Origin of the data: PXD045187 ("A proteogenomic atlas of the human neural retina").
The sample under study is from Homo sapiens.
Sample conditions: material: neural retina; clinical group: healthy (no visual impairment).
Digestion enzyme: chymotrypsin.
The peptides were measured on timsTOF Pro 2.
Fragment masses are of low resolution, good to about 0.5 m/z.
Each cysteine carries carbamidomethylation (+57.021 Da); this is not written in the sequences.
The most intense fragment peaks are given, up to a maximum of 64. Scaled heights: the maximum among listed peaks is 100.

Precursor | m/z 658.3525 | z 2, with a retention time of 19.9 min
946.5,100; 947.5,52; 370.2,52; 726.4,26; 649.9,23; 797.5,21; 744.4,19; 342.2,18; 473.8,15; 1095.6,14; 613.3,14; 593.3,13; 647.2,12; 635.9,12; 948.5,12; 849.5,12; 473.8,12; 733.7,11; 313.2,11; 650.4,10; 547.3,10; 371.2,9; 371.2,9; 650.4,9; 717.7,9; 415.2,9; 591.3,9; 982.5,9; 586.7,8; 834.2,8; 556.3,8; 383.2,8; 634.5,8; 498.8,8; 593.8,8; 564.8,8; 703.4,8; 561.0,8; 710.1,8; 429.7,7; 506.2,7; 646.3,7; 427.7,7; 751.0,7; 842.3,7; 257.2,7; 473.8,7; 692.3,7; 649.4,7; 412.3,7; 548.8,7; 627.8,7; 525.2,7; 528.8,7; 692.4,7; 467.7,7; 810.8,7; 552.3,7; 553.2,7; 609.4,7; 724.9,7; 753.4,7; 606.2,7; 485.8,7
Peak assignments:
mz,ion
634.5,y6
849.5,y9 +GTG
946.5,y10 +P
473.8,y10++
370.2,b4
982.5,b11
1095.6,b12 +I
342.2,a4
649.4,precursor-H2O++
371.2,b4 M+1
947.5,y10 M+1
Peptide call: IAGQPGTGKTAIAM, probability 0.80; none of these, probability 0.20
Precursor neutral mass: 1314.690 Da